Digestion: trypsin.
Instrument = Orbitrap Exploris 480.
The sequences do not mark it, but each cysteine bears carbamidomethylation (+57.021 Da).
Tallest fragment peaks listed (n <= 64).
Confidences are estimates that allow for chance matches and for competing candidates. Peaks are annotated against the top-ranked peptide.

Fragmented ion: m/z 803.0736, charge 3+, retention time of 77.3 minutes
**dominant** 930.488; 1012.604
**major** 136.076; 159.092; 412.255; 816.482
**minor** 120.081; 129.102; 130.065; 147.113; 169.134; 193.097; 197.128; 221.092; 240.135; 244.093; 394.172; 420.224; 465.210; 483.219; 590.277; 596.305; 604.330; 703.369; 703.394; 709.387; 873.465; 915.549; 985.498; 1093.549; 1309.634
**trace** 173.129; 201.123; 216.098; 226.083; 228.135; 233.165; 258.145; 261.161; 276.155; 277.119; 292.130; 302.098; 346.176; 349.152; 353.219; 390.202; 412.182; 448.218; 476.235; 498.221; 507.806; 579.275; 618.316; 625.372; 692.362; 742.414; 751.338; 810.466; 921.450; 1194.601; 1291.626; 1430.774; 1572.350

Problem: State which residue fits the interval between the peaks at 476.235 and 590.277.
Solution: Gap 114.042: asparagine (N), residue mass 114.043.

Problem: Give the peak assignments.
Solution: 147.113 y1, 276.155 y2, 476.235 y4, 590.277 y5, 873.465 y8, 930.488 y9, 1093.549 y10, 1194.601 y11, 1309.634 y12, 244.093 b2, 412.182 b4, 483.219 b5, 596.305 b6, 709.387 b7, 985.498 b9, 129.102 y1-18, 258.145 y2-18, 1291.626 y12-18, 226.083 b2-18, 394.172 b4-18, 465.210 b5-18, 579.275 b6-17, 692.362 b7-17, 216.098 a2, 193.097 int(YG-28), 221.092 int(YG), 228.135 int(IN), 233.165 int(IF-28), 240.135 int(PAA), 261.161 int(IF), 277.119 int(FE), 353.219 int(PAAI), 390.202 int(IFE), 120.081 immonium F, 136.076 immonium Y

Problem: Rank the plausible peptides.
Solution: ENPAAIIFEIDTYGGLINEAEK
Certainty: very high